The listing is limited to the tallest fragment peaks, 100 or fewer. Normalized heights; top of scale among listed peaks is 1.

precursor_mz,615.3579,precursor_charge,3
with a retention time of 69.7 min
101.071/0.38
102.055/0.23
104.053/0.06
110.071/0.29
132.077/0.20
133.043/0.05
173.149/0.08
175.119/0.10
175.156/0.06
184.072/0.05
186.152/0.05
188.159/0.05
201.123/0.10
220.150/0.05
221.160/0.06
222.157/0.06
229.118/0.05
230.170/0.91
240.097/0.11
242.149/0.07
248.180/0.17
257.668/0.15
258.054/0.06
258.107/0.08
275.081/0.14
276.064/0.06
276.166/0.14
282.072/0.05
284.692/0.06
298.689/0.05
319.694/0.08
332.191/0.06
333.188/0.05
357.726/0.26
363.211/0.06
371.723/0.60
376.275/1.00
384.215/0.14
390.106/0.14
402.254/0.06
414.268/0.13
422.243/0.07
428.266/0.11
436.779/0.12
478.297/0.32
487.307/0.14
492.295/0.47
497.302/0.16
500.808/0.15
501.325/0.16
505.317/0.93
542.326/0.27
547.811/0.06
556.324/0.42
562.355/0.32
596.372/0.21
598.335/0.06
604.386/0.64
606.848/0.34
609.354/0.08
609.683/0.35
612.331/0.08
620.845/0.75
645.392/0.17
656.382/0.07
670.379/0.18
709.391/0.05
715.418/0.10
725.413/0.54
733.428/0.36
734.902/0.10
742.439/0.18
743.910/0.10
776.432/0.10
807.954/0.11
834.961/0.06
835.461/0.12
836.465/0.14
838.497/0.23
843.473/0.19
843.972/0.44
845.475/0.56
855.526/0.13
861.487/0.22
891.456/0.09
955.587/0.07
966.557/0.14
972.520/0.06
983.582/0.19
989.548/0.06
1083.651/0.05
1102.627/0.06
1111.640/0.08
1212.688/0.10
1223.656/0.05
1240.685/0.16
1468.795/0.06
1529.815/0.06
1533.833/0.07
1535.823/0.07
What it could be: {"[+229.1629]-QRVELQQEVEK[+229.1629]": "probable, 90%", "[+229.1629]-RQVELQQEVEK[+229.1629]": "unlikely, 5%"}
These differ by one swap of neighbours.
Modifications: a TMT 6/10/11-plex tag on the N-terminus and a TMT 6/10/11-plex tag on K11; Molecular formula: C74[13C]8H140N20[15N]2O25; Theoretical neutral mass: 1843.0569 Da; Precursor mass error: -2.7 ppm; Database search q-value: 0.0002; Organism: Mus musculus; Order not shown by the fragments: Q1-R2, V3-E4
Explained peaks (first sequence): 376.275 = y1 | 505.317 = y2 | 604.386 = y3 | 733.428 = y4 | 861.487 = y5 | 989.548 = y6 | 1102.627 = y7 | 257.668 = b2^2 | 742.439 = b4 | 371.723 = b4^2 | 855.526 = b5 | 428.266 = b5^2 | 983.582 = b6 | 492.295 = b6^2 | 1111.640 = b7 | 556.324 = b7^2 | 1240.685 = b8 | 620.845 = b8^2 | 670.379 = b9^2 | 1468.795 = b10 | 734.902 = b10^2 | 487.307 = y2-18 | 715.418 = y4-18 | 843.473 = y5-18 | 422.243 = y5-18^2 | 972.520 = y6-17 | 497.302 = b2-17 | 596.372 = b3-17 | 298.689 = b3-17^2 | 725.413 = b4-17 | 363.211 = b4-17^2 | 838.497 = b5-17 | 966.557 = b6-17 | 547.811 = b7-17^2 | 1223.656 = b8-17 | 612.331 = b8-17^2 | 955.587 = a6 | 1083.651 = a7 | 1212.688 = a8 | 609.354 = p-18^3 | 609.683 = p-17^3 | 201.123 = int. VE-28 | 229.118 = int. VE | 240.097 = int. QE-18 | 242.149 = int. LQ | 258.107 = int. QE | 101.071 = imm Q | 102.055 = imm E | 230.170 = intact tag

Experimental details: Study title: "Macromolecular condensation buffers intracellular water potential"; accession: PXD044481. The sample analysed here came from Mus musculus. Recorded for this sample: material: primary lung fibroblasts; tmt channels: control, hypoosmotic, hyperosmotic, low temperature, high temperature (duplicates) mixed in one run. Proteolytic enzyme: trypsin. Tandem mass spectra were obtained on Q Exactive by means of HCD fragmentation.